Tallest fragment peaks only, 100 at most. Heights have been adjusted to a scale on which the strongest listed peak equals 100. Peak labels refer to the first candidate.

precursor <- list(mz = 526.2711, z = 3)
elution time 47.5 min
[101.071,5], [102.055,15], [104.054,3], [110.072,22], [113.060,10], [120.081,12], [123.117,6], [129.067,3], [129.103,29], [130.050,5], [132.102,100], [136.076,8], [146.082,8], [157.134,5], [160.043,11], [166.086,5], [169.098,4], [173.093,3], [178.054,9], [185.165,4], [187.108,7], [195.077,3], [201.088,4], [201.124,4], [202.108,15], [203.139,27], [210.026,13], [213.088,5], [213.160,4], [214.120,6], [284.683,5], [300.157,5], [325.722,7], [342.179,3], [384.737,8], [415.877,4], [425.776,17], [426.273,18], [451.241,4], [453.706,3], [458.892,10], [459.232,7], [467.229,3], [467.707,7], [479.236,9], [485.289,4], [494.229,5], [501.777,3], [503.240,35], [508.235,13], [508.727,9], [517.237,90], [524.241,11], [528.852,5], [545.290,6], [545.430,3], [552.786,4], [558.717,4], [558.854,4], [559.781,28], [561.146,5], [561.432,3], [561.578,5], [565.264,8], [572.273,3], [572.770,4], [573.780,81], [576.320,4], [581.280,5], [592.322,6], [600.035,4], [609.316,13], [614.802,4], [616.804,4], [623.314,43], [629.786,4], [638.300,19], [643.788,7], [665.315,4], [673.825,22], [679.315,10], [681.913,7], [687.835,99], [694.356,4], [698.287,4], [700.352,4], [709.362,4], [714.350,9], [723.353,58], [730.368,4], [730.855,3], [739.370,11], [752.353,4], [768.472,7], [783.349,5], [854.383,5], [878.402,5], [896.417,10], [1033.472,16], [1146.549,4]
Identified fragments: 132.102 = y1 +L, 203.139 = y2 +A, 739.370 = y13^2, 214.120 = b2 +VN, 342.179 = b3 +Q, 479.236 = b4 +H, 592.322 = b5 +L, 752.353 = b6 +C[Carbamidomethyl], 1033.472 = b9 +GSH, 517.237 = b9^2, 1146.549 = b10 +L, 573.780 = b10^2, 623.314 = b11^2 +V, 687.835 = b12^2 +E, 723.353 = b13^2 +A, 609.316 = y11-18^2, 730.368 = y13-18^2, 730.855 = y13-17^2, 878.402 = b8-18, 508.235 = b9-18^2, 508.727 = b9-17^2, 565.264 = b10-17^2, 614.802 = b11-17^2, 714.350 = b13-18^2, 451.241 = a4, 173.093 = int. EA-28, 185.165 = int. LV-28, 201.088 = int. EA, 213.160 = int. LV, 300.157 = int. VEA, 101.071 = imm Q, 102.055 = imm E, 110.072 = imm H
Best hit: VNQHLC[Carbamidomethyl]GSHLVEAL (99%)
PTMs: carbamidomethylation on C6; Molecular formula: C67H109N21O21S; Monoisotopic mass: 1575.7828 Da; Precursor error: +5.5 ppm; Intensity explained: 57%; Backbone bonds with an ion: 11 of 13; Precursor neutral mass: 1575.791 Da; Order not shown by the fragments: G7-H9

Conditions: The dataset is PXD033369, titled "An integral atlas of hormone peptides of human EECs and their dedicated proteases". Species of origin: Homo sapiens. The sample: genotype: wild type. The peptides went into the measurement without being digested by a protease. Data acquired on Orbitrap Exploris 480.